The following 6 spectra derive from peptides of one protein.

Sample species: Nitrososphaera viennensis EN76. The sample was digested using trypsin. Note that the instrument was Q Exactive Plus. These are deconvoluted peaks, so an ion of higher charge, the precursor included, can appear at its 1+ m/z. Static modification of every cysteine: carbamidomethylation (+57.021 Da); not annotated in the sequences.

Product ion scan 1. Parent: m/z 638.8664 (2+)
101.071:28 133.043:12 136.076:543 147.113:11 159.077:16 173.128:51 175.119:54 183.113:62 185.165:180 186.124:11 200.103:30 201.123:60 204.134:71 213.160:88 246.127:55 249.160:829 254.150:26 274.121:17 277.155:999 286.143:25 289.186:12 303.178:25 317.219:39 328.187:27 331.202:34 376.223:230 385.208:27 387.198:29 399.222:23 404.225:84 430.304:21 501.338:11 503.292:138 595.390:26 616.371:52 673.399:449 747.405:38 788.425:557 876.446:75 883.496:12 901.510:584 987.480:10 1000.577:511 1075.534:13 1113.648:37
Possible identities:
* YLVIDGIVTQR, probability 99%
Labelled peaks: 101.071 -> imm. Q | 136.076 -> imm. Y | 173.128 -> int(VT-CO) | 175.119 -> y1 | 183.113 -> int(VT-H2O) | 185.165 -> int(LV-CO) | 201.123 -> int(VT) | 213.160 -> int(LV) | 249.160 -> a2 | 277.155 -> b2 | 303.178 -> y2 | 328.187 -> int(VID) | 376.223 -> b3 | 385.208 -> int(VIDG) | 387.198 -> y3-NH3 | 399.222 -> int(IDGI) | 404.225 -> y3 | 503.292 -> y4 | 616.371 -> y5 | 673.399 -> y6 | 788.425 -> y7 | 883.496 -> y8-H2O | 901.510 -> y8 | 1000.577 -> y9

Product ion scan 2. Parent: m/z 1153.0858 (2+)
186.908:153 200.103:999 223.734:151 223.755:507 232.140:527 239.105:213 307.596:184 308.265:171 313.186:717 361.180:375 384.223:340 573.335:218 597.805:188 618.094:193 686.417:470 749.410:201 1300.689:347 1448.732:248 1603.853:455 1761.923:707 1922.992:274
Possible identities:
* AQLACGTGVFDAEWIILVEGR, probability 99%
Labelled peaks: 200.103 -> b2 | 232.140 -> y2 | 313.186 -> b3 | 361.180 -> y3 | 384.223 -> b4 | 573.335 -> y5 | 686.417 -> y6 | 1300.689 -> y11 | 1603.853 -> y14 | 1761.923 -> y16

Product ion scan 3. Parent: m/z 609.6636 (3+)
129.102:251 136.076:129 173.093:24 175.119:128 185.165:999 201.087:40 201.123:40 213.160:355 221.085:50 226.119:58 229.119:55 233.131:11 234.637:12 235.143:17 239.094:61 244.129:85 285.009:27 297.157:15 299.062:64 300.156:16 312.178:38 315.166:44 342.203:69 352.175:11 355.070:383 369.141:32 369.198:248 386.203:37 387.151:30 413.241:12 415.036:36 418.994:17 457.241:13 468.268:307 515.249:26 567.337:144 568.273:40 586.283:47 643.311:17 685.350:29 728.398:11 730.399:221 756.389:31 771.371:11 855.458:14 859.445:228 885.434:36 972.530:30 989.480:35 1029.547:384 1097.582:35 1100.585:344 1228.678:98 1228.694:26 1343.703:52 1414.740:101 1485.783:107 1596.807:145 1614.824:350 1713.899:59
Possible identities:
* LVEAADKAGIEYVVGHR, probability 99%
Labelled peaks: 136.076 -> imm. Y | 173.093 -> int(EA-CO) | 175.119 -> y1 | 185.165 -> a2 | 201.087 -> int(EA) | 201.123 -> int(VE-CO) | 213.160 -> b2 | 229.119 -> int(VE) | 234.637 -> y4++ | 244.129 -> int(DK) | 300.156 -> int(VEA) | 312.178 -> y2 | 315.166 -> int(ADK) | 342.203 -> b3 | 352.175 -> y3-NH3 | 369.198 -> y3 | 386.203 -> int(AADK) | 387.151 -> int(EAAD) | 413.241 -> b4 | 468.268 -> y4 | 567.337 -> y5 | 730.399 -> y6 | 855.458 -> b9 | 859.445 -> y7 | 972.530 -> y8 | 1029.547 -> y9 | 1097.582 -> b11 | 1100.585 -> y10 | 1228.678 -> y11 | 1343.703 -> y12 | 1414.740 -> y13 | 1485.783 -> y14 | 1596.807 -> y15-H2O | 1614.824 -> y15 | 1713.899 -> y16

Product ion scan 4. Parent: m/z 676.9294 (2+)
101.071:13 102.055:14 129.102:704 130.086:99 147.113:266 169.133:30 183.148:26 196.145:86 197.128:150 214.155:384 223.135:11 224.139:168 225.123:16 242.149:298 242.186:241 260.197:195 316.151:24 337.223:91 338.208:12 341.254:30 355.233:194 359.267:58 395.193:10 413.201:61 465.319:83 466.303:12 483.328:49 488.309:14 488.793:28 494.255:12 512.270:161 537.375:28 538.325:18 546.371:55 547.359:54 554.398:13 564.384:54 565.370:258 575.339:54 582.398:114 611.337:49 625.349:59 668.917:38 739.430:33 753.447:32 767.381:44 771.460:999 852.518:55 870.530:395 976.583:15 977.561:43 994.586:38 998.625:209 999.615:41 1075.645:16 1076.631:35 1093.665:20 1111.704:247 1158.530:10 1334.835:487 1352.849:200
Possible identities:
* QLLKVPVSEVIK, probability 99%
Labelled peaks: 101.071 -> a1 | 102.055 -> imm. E | 129.102 -> y1-H2O | 130.086 -> y1-NH3 | 147.113 -> y1 | 169.133 -> int(VP-CO) | 197.128 -> int(VP) | 214.155 -> a2 | 224.139 -> b2-H2O | 225.123 -> b2-NH3 | 242.149 -> b2 | 242.186 -> y2-H2O | 260.197 -> y2 | 316.151 -> int(VSE) | 337.223 -> b3-H2O | 338.208 -> b3-NH3 | 341.254 -> y3-H2O | 355.233 -> b3 | 359.267 -> y3 | 413.201 -> int(PVSE) | 465.319 -> b4-H2O | 466.303 -> b4-NH3 | 483.328 -> b4 | 488.309 -> y4 | 488.793 -> b9-H2O++ | 512.270 -> int(PVSEV) | 538.325 -> b10-H2O++ | 564.384 -> b5-H2O | 565.370 -> b5-NH3 | 575.339 -> y5 | 582.398 -> b5 | 753.447 -> y7-H2O | 771.460 -> y7 | 852.518 -> y8-H2O | 870.530 -> y8 | 976.583 -> b9-H2O | 977.561 -> b9-NH3 | 994.586 -> b9 | 998.625 -> y9 | 1075.645 -> b10-H2O | 1076.631 -> b10-NH3 | 1093.665 -> b10 | 1111.704 -> y10 | 1352.849 -> precursor

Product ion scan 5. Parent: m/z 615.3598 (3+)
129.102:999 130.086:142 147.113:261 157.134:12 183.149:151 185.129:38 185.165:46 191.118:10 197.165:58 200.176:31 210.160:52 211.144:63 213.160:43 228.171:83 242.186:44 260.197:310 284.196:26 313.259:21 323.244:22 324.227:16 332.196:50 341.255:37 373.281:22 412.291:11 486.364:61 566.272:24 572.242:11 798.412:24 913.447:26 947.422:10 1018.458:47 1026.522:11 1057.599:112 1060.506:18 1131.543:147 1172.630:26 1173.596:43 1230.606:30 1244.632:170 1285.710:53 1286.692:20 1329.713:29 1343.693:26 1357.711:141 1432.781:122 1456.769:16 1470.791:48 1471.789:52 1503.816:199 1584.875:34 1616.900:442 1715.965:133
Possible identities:
* KVIAFLDGDRAGDLILK, probability 99%
Labelled peaks: 129.102 -> y1-H2O | 130.086 -> y1-NH3 | 147.113 -> y1 | 157.134 -> int(IA-CO) | 185.129 -> int(IA) | 185.165 -> int(VI-CO) | 200.176 -> a2 | 210.160 -> b2-H2O | 211.144 -> b2-NH3 | 213.160 -> int(VI) | 228.171 -> b2 | 242.186 -> y2-H2O | 260.197 -> y2 | 284.196 -> int(VIA) | 313.259 -> a3 | 323.244 -> b3-H2O | 324.227 -> b3-NH3 | 332.196 -> int(IAF) | 341.255 -> b3 | 373.281 -> y3 | 412.291 -> b4 | 486.364 -> y4 | 1057.599 -> y10 | 1172.630 -> y11 | 1285.710 -> y12 | 1432.781 -> y13 | 1471.789 -> b14 | 1503.816 -> y14 | 1584.875 -> b15 | 1616.900 -> y15 | 1715.965 -> y16

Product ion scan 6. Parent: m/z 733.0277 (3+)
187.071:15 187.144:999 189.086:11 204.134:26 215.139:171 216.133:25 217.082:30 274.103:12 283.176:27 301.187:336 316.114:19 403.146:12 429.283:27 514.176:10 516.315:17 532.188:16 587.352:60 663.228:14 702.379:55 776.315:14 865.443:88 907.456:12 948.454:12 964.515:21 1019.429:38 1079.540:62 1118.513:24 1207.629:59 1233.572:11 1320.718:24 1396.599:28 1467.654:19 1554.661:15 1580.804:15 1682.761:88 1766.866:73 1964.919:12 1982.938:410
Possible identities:
* TISEGEEMLKDVYDASKPGK, probability 99%
Labelled peaks: 187.071 -> int(EG) | 187.144 -> a2 | 189.086 -> int(SE-CO) | 204.134 -> y2 | 215.139 -> b2 | 216.133 -> int(SK) | 217.082 -> int(SE) | 274.103 -> int(SEG) | 283.176 -> y3-H2O | 301.187 -> y3 | 316.114 -> int(EGE) | 403.146 -> int(SEGE) | 429.283 -> y4 | 516.315 -> y5 | 587.352 -> y6 | 702.379 -> y7 | 865.443 -> y8 | 948.454 -> y17++ | 964.515 -> y9 | 1079.540 -> y10 | 1207.629 -> y11 | 1233.572 -> b11 | 1320.718 -> y12 | 1580.804 -> y14 | 1766.866 -> y16 | 1964.919 -> y18-H2O | 1982.938 -> y18

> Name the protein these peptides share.
DNA primase DnaG (dnaG, A0A060HGP2).

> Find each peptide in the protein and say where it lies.
TISEGEEMLKDVYDASKPGK (114-133), AQLACGTGVFDAEWIILVEGR (140-160), KVIAFLDGDRAGDLILK (194-210), QLLKVPVSEVIK (389-400), YLVIDGIVTQR (410-420), LVEAADKAGIEYVVGHR (421-437).

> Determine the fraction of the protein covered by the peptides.
Coverage = 98/458 residues = 21%.